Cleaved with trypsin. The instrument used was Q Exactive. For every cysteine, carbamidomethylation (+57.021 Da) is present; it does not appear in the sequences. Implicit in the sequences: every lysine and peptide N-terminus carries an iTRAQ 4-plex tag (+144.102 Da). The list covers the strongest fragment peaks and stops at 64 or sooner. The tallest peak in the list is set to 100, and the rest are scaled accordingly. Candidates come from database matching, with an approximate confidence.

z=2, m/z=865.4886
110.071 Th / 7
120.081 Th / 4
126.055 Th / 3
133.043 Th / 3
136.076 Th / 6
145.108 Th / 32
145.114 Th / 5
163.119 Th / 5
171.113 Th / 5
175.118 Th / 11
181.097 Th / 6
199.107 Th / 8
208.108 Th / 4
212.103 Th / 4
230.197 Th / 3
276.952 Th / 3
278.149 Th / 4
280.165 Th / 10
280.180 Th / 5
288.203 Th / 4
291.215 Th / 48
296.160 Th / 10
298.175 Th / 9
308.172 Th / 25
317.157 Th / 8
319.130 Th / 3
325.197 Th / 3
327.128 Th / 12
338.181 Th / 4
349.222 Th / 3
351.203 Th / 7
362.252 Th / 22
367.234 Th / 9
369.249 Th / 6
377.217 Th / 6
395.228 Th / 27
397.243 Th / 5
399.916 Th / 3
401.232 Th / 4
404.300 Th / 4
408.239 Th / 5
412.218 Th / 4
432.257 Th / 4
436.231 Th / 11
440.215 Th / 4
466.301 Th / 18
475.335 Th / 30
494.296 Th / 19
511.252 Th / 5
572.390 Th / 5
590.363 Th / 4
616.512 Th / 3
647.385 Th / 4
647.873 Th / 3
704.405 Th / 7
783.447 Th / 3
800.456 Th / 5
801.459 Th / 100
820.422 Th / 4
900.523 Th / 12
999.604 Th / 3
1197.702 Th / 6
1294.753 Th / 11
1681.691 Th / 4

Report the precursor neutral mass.
A neutral mass of 1728.963 Da follows from (m/z − 1.00728) × 2.

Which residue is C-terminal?
Lysine, symbol K.

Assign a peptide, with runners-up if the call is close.
YQPPTVVPGGDLAK
Certainty: 99%

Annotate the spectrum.
136.076: imm Y | 145.108: cleaved tag | 171.113: PT-CO internal | 181.097: PT-H2O internal | 199.107: PT internal | 212.103: PGG internal | 278.149: PPT-H2O internal | 280.165: PTV-H2O internal | 280.180: a(1) | 291.215: y(1) | 296.160: PPT internal | 298.175: PTV internal | 308.172: b(1) | 327.128: PGGD internal | 362.252: y(2) | 395.228: PPTV internal | 397.243: PTVV internal | 401.232: y(7)^2 | 408.239: a(2) | 436.231: b(2) | 440.215: PGGDL internal | 475.335: y(3) | 494.296: PPTVV internal | 511.252: PGGDLA internal | 590.363: y(4) | 647.385: y(5) | 647.873: y(12)^2 | 704.405: y(6) | 783.447: y(7)-H2O | 801.459: y(7) | 900.523: y(8) | 999.604: y(9) | 1197.702: y(11) | 1294.753: y(12)

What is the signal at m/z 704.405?
m/z 704.405 is due to y(6), that is, the last 6 residues (GGDLAK), charge 1+.

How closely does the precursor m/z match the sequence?
Calculated m/z 865.4900 implies an error of -1.6 ppm.